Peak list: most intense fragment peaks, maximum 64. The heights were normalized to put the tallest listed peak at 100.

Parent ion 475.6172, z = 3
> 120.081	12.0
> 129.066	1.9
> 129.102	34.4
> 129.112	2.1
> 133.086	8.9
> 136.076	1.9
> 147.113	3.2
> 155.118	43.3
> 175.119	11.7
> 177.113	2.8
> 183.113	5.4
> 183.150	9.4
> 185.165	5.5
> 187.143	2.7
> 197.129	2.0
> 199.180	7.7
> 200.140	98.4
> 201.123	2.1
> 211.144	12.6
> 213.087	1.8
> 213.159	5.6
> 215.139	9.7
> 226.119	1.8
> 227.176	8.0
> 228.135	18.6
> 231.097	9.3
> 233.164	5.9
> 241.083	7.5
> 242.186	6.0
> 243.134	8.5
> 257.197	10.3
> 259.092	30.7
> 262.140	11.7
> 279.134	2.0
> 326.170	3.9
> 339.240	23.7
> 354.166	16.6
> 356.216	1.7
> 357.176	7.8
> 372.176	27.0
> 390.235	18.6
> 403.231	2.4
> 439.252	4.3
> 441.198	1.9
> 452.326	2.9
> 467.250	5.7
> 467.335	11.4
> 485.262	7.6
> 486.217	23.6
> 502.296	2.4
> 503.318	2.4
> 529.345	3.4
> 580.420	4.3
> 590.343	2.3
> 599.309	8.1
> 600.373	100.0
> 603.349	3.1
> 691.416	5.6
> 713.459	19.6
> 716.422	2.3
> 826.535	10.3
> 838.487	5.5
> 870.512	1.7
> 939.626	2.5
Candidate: [+57.0215]-GIEEILLPLKKD
Estimated probability: 0.75
Also possible: none of these, probability 0.25
Neutral mass: 1423.830 Da
Fragment matches:
> 120.081	12.0 (?)
> 129.066	1.9 (?)
> 129.102	34.4 (?)
> 129.112	2.1 (?)
> 133.086	8.9 (?)
> 136.076	1.9 (?)
> 147.113	3.2 (?)
> 155.118	43.3 (?)
> 175.119	11.7 (?)
> 177.113	2.8 (?)
> 183.113	5.4 (?)
> 183.150	9.4 (internal LP-CO)
> 185.165	5.5 (?)
> 187.143	2.7 (?)
> 197.129	2.0 (?)
> 199.180	7.7 (internal IL-CO)
> 200.140	98.4 (a2)
> 201.123	2.1 (?)
> 211.144	12.6 (internal LP)
> 213.087	1.8 (?)
> 213.159	5.6 (?)
> 215.139	9.7 (internal IE-CO)
> 226.119	1.8 (?)
> 227.176	8.0 (internal IL)
> 228.135	18.6 (b2)
> 231.097	9.3 (internal EE-CO)
> 233.164	5.9 (?)
> 241.083	7.5 (internal EE-H2O)
> 242.186	6.0 (internal LK)
> 243.134	8.5 (internal IE)
> 257.197	10.3 (internal KK)
> 259.092	30.7 (internal EE)
> 262.140	11.7 (y2)
> 279.134	2.0 (?)
> 326.170	3.9 (?)
> 339.240	23.7 (internal PLK)
> 354.166	16.6 (internal IEE-H2O)
> 356.216	1.7 (internal EIL)
> 357.176	7.8 (b3)
> 372.176	27.0 (internal IEE)
> 390.235	18.6 (y3)
> 403.231	2.4 (?)
> 439.252	4.3 (?)
> 441.198	1.9 (?)
> 452.326	2.9 (internal LPLK)
> 467.250	5.7 (?)
> 467.335	11.4 (internal PLKK)
> 485.262	7.6 (internal IEEI)
> 486.217	23.6 (b4)
> 502.296	2.4 (?)
> 503.318	2.4 (y4)
> 529.345	3.4 (?)
> 580.420	4.3 (?)
> 590.343	2.3 (?)
> 599.309	8.1 (b5)
> 600.373	100.0 (y5)
> 603.349	3.1 (?)
> 691.416	5.6 (?)
> 713.459	19.6 (y6)
> 716.422	2.3 (?)
> 826.535	10.3 (y7)
> 838.487	5.5 (?)
> 870.512	1.7 (?)
> 939.626	2.5 (y8)

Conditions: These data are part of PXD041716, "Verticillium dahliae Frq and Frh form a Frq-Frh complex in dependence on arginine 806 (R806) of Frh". This sample is of Verticillium dahliae JR2 origin. Sample details: strain: JR2; material: mycelium; medium: simulated xylem medium; time: 2 days; extract: GFP pull-down eluate. The proteins had been digested by trypsin. Instrument used: Q Exactive HF. The software merged each recognised isotope cluster into one peak at charge 1.